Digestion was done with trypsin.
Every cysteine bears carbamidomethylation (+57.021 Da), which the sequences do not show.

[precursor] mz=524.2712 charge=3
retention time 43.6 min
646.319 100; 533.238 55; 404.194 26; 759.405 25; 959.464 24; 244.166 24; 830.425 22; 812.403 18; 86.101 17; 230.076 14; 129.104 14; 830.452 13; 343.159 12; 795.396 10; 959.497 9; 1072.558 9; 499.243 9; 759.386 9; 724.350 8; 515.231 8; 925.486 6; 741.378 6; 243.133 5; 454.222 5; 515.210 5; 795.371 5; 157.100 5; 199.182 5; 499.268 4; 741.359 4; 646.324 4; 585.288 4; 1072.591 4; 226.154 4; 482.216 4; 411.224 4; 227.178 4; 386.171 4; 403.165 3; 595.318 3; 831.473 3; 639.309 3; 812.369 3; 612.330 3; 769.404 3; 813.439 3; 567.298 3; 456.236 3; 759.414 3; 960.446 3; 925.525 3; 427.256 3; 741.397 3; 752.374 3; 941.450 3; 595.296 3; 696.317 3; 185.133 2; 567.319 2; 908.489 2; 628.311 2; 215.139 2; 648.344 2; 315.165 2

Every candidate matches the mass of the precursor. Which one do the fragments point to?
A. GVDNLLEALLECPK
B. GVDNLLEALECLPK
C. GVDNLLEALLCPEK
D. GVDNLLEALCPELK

Choose A, GVDNLLEALLECPK. b and y ions matched in the spectrum: 15 for A, 13 for B, 13 for C and 12 for D.

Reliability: 99%
Explained peaks: 244.166: y2; 404.194: y3; 533.238: y4; 646.324: y5; 759.405: y6; 830.452: y7; 959.497: y8; 1072.558: y9; 157.100: b2; 386.171: b4; 499.243: b5; 612.330: b6; 741.378: b7; 812.403: b8; 925.486: b9; 226.154: y2-H2O; 515.231: y4-H2O; 628.311: y5-H2O; 741.397: y6-H2O; 482.216: b5-NH3; 595.318: b6-NH3; 724.350: b7-NH3; 795.396: b8-NH3; 908.489: b9-NH3; 129.104: a2; 215.139: int LE-CO; 230.076: int DN; 243.133: int LE; 343.159: int DNL; 403.165: int LEC; 427.256: int LLEA